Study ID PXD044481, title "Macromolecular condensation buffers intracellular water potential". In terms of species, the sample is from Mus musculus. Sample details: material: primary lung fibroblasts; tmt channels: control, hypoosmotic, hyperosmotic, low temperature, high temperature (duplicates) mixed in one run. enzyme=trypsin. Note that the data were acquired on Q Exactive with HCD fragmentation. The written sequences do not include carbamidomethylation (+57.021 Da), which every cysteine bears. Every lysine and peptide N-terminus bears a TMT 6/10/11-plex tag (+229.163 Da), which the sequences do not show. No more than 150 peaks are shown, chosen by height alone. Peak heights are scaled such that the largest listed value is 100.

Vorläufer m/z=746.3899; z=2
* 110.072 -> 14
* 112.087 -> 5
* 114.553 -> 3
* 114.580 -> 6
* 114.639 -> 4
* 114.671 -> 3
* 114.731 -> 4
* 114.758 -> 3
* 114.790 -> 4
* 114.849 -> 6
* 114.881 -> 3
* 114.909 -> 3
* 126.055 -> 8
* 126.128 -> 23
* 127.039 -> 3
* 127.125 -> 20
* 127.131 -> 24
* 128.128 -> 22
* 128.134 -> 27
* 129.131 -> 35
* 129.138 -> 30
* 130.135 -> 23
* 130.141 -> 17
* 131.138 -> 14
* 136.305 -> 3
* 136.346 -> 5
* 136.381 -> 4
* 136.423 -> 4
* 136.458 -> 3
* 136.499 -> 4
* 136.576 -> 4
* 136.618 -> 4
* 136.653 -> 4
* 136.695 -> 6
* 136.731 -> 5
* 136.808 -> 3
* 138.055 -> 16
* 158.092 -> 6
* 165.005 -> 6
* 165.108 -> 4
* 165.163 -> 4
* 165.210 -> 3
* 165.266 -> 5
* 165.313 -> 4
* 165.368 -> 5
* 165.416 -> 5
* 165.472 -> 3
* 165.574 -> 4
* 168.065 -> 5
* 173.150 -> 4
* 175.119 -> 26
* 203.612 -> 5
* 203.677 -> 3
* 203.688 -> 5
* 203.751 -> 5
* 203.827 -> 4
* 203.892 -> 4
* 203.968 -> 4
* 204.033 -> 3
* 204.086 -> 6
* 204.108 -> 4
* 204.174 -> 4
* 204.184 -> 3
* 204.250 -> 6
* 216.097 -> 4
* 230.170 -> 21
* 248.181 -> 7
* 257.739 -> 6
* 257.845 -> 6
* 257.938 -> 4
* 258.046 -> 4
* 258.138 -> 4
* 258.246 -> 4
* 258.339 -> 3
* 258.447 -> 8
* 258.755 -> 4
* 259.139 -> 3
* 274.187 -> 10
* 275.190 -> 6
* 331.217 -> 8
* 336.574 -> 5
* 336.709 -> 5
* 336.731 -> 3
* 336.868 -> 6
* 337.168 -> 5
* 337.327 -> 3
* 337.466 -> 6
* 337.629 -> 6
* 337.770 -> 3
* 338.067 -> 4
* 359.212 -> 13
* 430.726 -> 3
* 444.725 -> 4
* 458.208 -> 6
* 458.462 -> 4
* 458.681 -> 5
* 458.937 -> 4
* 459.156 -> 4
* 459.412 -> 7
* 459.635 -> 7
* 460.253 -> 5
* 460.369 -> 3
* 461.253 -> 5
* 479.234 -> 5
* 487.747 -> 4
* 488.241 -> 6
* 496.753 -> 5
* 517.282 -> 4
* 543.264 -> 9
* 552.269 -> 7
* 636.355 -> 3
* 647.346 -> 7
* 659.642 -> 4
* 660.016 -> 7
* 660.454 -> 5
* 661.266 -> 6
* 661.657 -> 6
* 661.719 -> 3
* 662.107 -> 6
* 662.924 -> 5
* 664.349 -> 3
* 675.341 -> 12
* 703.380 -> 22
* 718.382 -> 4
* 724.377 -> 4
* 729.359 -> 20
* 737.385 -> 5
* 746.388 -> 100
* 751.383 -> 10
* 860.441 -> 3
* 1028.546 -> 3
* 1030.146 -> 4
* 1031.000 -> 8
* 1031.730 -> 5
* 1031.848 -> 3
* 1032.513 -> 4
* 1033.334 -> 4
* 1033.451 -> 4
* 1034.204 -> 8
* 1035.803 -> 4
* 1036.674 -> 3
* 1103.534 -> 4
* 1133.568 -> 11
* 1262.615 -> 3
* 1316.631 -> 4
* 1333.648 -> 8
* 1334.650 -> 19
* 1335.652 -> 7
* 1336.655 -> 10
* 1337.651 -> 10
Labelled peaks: 175.119 (y1 +R), 1032.513 (y9), 1133.568 (y10 +T), 359.212 (b1 +E), 517.282 (b3 +TG), 664.349 (b4 +F), 751.383 (b5 +S), 444.725 (b6^2+ +H), 488.241 (b7^2+ +S), 1103.534 (b8 +Q), 552.269 (b8^2+), 158.092 (y1-NH3), 724.377 (y6-NH3), 479.234 (b7-H2O^2+), 543.264 (b8-H2O^2+), 331.217 (a1), 636.355 (a4), 737.385 (precursor-H2O^2+), 746.388 (precursor^2+), 110.072 (imm. H), 112.087 (imm. R-NH3), 230.170 (cleaved tag), 126.128 (reporter ion), 127.125 (reporter ion), 127.131 (reporter ion), 128.128 (reporter ion), 128.134 (reporter ion), 129.131 (reporter ion), 129.138 (reporter ion), 130.135 (reporter ion), 130.141 (reporter ion), 131.138 (reporter ion)
Proposed peptides:
1) ETGFSHSQITR: 99%
Calculated monoisotopic mass: 1490.7680 Da
Mass error: -1.9 ppm
Explained intensity: 45%
Bond coverage: 9 of 10
From protein: Calcineurin B homologous protein 1 (Chp1, P61022)
Protein positions: 20-30
Taxon: Mus musculus
Observed mass: 1490.765 Da